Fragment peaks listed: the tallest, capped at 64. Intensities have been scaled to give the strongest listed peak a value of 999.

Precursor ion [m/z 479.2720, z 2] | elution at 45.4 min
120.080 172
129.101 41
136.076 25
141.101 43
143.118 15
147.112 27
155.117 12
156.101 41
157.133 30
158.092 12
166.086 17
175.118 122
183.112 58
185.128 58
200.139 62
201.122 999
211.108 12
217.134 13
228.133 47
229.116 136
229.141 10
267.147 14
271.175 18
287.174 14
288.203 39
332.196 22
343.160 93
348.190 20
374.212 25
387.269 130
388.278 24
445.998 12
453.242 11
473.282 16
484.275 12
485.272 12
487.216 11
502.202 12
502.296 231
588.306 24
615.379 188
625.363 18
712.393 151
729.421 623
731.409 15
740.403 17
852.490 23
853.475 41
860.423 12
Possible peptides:
1. DINLDVLR [99%]
PTMs: none; Elemental formula: C41H72N12O14; Explained intensity: 76%; Cleavages seen: 6 of 7; Neutral mass: 956.529 Da; Order not shown by the fragments: D1-I2
Matched peaks: 158.092 (y1-NH3); 175.118 (y1); 200.139 (int(IN-CO)); 201.122 (a2); 211.108 (b2-H2O); 228.133 (int(IN)); 229.116 (b2); 271.175 (y2-NH3); 288.203 (y2); 343.160 (b3); 387.269 (y3); 485.272 (y4-NH3); 502.296 (y4); 615.379 (y5); 712.393 (y6-NH3); 729.421 (y6)

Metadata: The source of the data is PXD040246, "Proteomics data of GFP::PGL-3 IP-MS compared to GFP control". Source organism: Caenorhabditis elegans. The sample: material: embryos; treatment: heat stress (26 °C); extract: GFP-Trap immunoprecipitation. Proteolysis: trypsin. Setup: Orbitrap Exploris 480, HCD.